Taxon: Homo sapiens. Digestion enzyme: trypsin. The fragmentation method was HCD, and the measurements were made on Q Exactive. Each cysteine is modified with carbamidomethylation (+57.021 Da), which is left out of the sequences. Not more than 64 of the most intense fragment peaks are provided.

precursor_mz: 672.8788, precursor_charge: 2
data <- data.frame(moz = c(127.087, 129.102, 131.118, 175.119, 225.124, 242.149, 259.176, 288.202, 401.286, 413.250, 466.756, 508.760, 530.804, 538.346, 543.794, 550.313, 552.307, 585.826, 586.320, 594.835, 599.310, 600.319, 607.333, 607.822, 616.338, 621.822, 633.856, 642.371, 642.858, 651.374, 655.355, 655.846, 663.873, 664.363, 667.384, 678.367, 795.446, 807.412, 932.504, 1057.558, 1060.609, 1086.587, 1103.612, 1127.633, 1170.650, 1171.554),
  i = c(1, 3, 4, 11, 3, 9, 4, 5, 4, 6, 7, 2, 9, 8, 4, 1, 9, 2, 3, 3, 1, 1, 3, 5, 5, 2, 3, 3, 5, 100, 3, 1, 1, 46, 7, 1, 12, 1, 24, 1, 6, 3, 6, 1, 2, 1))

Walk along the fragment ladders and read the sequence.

Precursor at m/z 672.8788 and 2+, hence neutral mass 1343.743 Da.

y series | from C-terminus | start H2O + H+ (19.018):
y1 175.119: +156.101 = R
y2 288.202: +113.083 = L/I
y3 401.286: +113.084 = L/I
y4 538.346: +137.060 = H
y5 667.384: +129.038 = E
y6 795.446: +128.062 = Q
y7 932.504: +137.058 = H
y8 1103.612: +171.108 = K(+43.01)
Last y ion to whole peptide (MH+): 241.14 = a mass that would fit L/I + Q

b series, read from the N-terminus, beginning at a proton (1.007):
b2 242.149: +241.142 = a mass that would fit L/I + Q
b3 413.250: +171.101 = K(+43.01)
b4 550.313: +137.063 = H
b5 678.367: +128.054 = Q
b6 807.412: +129.045 = E
b8 1057.558: +250.146 = a mass that would fit H + L/I
The last b ion falls 269.18 short of MH+ minus water, which corresponds to a mass that would fit L/I + R

What the steps support is {241.142}K(carb)HQEHLLR; they leave the rest open. Each L may be isoleucine.

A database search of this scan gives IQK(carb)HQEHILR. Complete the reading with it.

Gap 241.142 -> IQ (241.143)
Whole peptide: calculated 1343.742 Da, measured 1343.743.

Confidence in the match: 0.90
Annotated peaks:
* 175.119 = y1
* 288.202 = y2
* 401.286 = y3
* 538.346 = y4
* 667.384 = y5
* 795.446 = y6
* 932.504 = y7
* 466.756 = y7++
* 1103.612 = y8
* 552.307 = y8++
* 616.338 = y9++
* 242.149 = b2
* 413.250 = b3
* 550.313 = b4
* 678.367 = b5
* 807.412 = b6
* 1057.558 = b8
* 585.826 = b9++
* 1086.587 = y8-NH3
* 543.794 = y8-NH3++
* 607.333 = y9-H2O++
* 607.822 = y9-NH3++
* 225.124 = b2-NH3
* 663.873 = prec-H2O++
* 664.363 = prec-NH3++